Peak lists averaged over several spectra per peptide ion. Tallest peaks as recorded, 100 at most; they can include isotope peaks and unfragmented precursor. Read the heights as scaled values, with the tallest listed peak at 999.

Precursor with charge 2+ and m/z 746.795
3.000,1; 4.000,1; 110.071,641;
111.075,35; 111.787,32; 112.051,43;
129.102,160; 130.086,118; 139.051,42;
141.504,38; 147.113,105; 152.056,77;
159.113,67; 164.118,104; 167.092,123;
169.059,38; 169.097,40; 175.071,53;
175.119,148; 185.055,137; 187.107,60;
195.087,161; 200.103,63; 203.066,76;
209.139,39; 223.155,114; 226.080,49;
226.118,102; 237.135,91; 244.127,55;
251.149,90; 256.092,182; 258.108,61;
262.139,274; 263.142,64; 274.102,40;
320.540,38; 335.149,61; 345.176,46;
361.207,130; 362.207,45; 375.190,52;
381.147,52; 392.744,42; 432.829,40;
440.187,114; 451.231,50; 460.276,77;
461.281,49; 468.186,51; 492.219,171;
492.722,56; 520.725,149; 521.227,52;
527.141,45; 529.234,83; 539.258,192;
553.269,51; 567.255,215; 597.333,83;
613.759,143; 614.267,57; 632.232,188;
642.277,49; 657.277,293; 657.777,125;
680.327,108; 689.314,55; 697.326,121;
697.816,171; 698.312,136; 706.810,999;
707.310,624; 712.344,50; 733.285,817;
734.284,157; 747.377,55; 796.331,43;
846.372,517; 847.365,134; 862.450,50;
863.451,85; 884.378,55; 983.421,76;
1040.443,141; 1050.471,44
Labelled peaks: 110.071 (imm(H)), 111.075 (imm(H) M+1), 159.113 (a(2)), 169.097 (b(2)-H2O), 175.119 (y(1)), 187.107 (b(2)), 226.118 (b(3)-H2O), 244.127 (b(3)), 335.149 (y(2)), 529.234 (y(4)), 539.258 (a(6)), 567.255 (b(6)), 680.327 (b(7)), 697.816 (prec-H3PO4^2+), 698.312 (prec-H3PO4^2+ M+1)
Top candidate: VSGEGHITC(+79.97)GHC(+57.02)R [firm, 99%]
Mods: phosphorylation on C9 and carbamidomethylation on C12
Theoretical neutral mass: 1491.5748 Da
Cleavages seen: 7 of 12
Residues whose order the peaks leave open: V1-S2, E4-H6, T8-C9, G10-H11

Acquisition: Sample origin: Escherichia coli. Ions fragmented via HCD.